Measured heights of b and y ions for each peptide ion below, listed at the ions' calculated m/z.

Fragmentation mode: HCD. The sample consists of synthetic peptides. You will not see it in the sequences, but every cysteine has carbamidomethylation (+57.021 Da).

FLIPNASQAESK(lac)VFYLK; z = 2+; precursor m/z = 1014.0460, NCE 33
-----
147.113;15 (y1),
260.197;20 (y2),
261.160;100 (b2),
374.244;3 (b3),
423.260;21 (y3),
543.297;4 (y8++),
570.329;36 (y4),
656.377;2 (b6),
669.397;14 (y5),
827.428;39 (y14++),
869.513;9 (y6),
883.970;4 (y15++),
884.451;3 (b15++),
956.545;27 (y7),
1071.547;1 (b10),
1085.588;26 (y8),
1156.625;50 (y9),
1284.683;20 (y10),
1371.715;40 (y11),
1442.753;25 (y12),
1556.796;10 (y13),
1653.848;56 (y14)
-----

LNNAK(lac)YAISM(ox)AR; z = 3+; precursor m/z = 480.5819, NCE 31
-----
175.119;17 (y1),
228.134;7 (b2),
240.615;1 (y4++),
246.156;2 (y2),
297.157;3 (y5++),
307.169;3 (b5++),
342.177;6 (b3),
388.701;3 (b6++),
393.191;5 (y3),
413.214;12 (b4),
424.219;2 (b7++),
480.223;100 (y4),
514.266;1 (y8++),
524.277;2 (b9++),
593.308;31 (y5),
613.330;19 (b5),
633.313;1 (b11++),
663.827;1 (y11++),
664.345;12 (y6),
776.394;8 (b6),
827.408;6 (y7),
847.431;5 (b7),
1027.524;1 (y8),
1098.561;1 (y9)
-----

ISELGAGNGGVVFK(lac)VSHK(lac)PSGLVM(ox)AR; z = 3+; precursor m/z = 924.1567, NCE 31
-----
175.119;21 (y1),
201.123;34 (b2),
246.156;6 (y2),
303.176;8 (y5++),
330.166;100 (b3),
443.250;39 (b4),
500.271;5 (b5),
523.787;5 (y9++),
571.309;10 (b6),
605.344;4 (y5),
628.330;9 (b7),
635.832;28 (y11++),
685.366;11 (y12++),
701.372;2 (b14++),
749.397;16 (y7),
785.424;7 (y13++),
794.422;16 (b16++),
846.450;75 (y8),
858.959;39 (y14++),
862.952;1 (b17++),
908.493;18 (y15++),
986.538;23 (y17++),
1015.049;49 (y18++),
1046.566;13 (y9),
1055.052;2 (b20++),
1072.070;25 (y19++),
1100.581;48 (y20++),
1136.099;26 (y21++),
1164.610;81 (y22++),
1183.625;25 (y10),
1189.639;13 (b23++),
1201.621;2 (b13),
1221.152;11 (y23++),
1270.657;30 (y11),
1369.726;7 (y12),
1569.842;3 (y13),
1815.979;4 (y15)
-----

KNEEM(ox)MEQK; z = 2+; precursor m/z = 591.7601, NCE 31
-----
147.113;92 (y1),
243.145;7 (b2),
275.171;60 (y2),
372.188;14 (b3),
404.214;14 (y3),
406.170;5 (y6++),
527.713;10 (y8++),
535.254;26 (y4),
648.266;18 (b5),
682.290;27 (y5),
779.306;19 (b6),
811.332;16 (y6),
908.349;31 (b7),
940.375;46 (y7),
1036.407;13 (b8),
1054.418;100 (y8)
-----

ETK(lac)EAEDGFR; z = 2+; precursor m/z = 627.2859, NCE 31
-----
175.119;39 (y1),
231.098;13 (b2),
316.150;1 (b5++),
322.187;8 (y2),
379.209;46 (y3),
412.183;4 (y7++),
431.214;10 (b3),
466.696;1 (b8++),
494.236;31 (y4),
512.241;19 (y8++),
560.256;1 (b4),
562.765;3 (y9++),
623.278;45 (y5),
631.293;5 (b5),
694.315;100 (y6),
760.336;1 (b6),
823.358;86 (y7),
932.384;1 (b8),
1023.474;25 (y8),
1124.522;1 (y9)
-----

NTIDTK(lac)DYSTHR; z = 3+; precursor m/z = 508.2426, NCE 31
-----
175.119;100 (y1),
216.098;31 (b2),
250.632;3 (y4++),
312.178;84 (y2),
329.182;9 (b3),
332.164;14 (y5++),
389.678;10 (y6++),
413.226;27 (y3),
489.736;33 (y7++),
500.258;99 (y4),
512.235;1 (b8++),
540.259;29 (y8++),
597.773;71 (y9++),
654.315;6 (y10++),
663.321;42 (y5),
778.348;86 (y6),
860.400;7 (b7),
978.464;20 (y7),
1079.512;1 (y8),
1194.539;8 (y9)
-----

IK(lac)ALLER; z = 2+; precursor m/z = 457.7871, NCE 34
-----
175.119;80 (y1),
301.187;4 (y5++),
304.162;6 (y2),
314.207;16 (b2),
385.245;16 (b3),
401.245;4 (y6++),
417.246;7 (y3),
530.330;21 (y4),
601.367;100 (y5),
801.483;67 (y6)
-----

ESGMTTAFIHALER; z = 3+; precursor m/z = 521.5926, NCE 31
-----
175.119;49 (y1),
217.082;11 (b2),
274.103;8 (b3),
304.162;9 (y2),
313.174;43 (y5++),
369.716;35 (y6++),
417.246;19 (y3),
443.251;47 (y7++),
478.769;55 (y8++),
488.283;61 (y4),
529.293;49 (y9++),
579.817;55 (y10++),
625.342;100 (y5),
630.308;1 (b12++),
645.337;17 (y11++),
673.848;11 (y12++),
717.364;7 (y13++),
738.426;48 (y6),
885.494;47 (y7),
956.531;26 (y8),
1057.579;9 (y9),
1158.627;5 (y10),
1289.667;1 (y11)
-----

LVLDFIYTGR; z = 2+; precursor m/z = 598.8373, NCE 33
-----
175.119;16 (y1),
213.160;43 (b2),
232.140;3 (y2),
326.244;3 (b3),
333.188;7 (y3),
441.271;3 (b4),
496.251;26 (y4),
609.336;28 (y5),
756.404;50 (y6),
871.431;52 (y7),
984.515;100 (y8),
1083.583;10 (y9)
-----

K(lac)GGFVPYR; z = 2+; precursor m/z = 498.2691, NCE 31
-----
175.119;39 (y1),
258.145;22 (b2),
315.166;32 (b3),
338.182;6 (y2),
341.190;1 (y5++),
435.235;85 (y3),
462.235;13 (b4),
534.303;25 (y4),
561.303;6 (b5),
658.356;1 (b6),
681.372;14 (y5),
738.393;55 (y6),
795.415;100 (y7),
821.419;1 (b7)
-----